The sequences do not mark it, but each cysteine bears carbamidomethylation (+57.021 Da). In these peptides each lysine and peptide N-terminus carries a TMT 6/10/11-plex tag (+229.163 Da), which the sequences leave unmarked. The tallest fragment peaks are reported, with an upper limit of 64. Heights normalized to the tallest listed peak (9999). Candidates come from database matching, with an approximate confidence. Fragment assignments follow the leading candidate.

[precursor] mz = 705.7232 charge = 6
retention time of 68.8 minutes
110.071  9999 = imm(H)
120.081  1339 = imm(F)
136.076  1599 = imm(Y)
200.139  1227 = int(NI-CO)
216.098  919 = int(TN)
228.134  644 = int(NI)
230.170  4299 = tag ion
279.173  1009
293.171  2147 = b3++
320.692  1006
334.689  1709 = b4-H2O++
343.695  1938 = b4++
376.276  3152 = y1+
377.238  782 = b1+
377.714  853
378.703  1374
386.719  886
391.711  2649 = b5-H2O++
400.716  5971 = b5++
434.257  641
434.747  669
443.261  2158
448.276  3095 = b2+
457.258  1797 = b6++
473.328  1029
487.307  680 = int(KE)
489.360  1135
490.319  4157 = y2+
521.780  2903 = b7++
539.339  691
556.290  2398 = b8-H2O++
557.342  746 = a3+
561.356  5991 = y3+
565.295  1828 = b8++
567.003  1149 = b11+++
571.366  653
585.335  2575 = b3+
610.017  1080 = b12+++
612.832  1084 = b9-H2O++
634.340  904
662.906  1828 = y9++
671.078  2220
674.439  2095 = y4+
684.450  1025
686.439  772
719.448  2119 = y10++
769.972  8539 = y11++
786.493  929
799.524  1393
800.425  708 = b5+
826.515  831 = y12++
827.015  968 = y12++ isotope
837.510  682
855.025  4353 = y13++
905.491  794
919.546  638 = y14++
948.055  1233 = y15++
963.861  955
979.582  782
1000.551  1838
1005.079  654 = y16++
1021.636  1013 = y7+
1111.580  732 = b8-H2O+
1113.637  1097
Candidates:
1. FAHTNIESLVKEYDDNGEGITIFRPLHLANK 99%
Mods: only the fixed ones
Calculated monoisotopic mass: 4228.2889 Da
Precursor mass error: +1.6 ppm
Matched intensity: 79%
Bonds covered: 23 of 30
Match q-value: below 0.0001
Protein's organism: Mus musculus
Residues the ladder does not order: L9-K11, Y13-D15, F23-R24, P25-H27

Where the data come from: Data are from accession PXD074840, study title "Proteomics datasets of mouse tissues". Sample species: Mus musculus. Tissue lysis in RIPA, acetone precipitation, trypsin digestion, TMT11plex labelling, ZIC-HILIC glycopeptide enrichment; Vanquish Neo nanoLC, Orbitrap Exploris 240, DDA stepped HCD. Sample conditions: strain: C57BL/6N; sex: male and female mixed in TMT set. Peptides were produced with trypsin as the protease. Spectra were acquired by HCD fragmentation; the instrument was Orbitrap Exploris 240.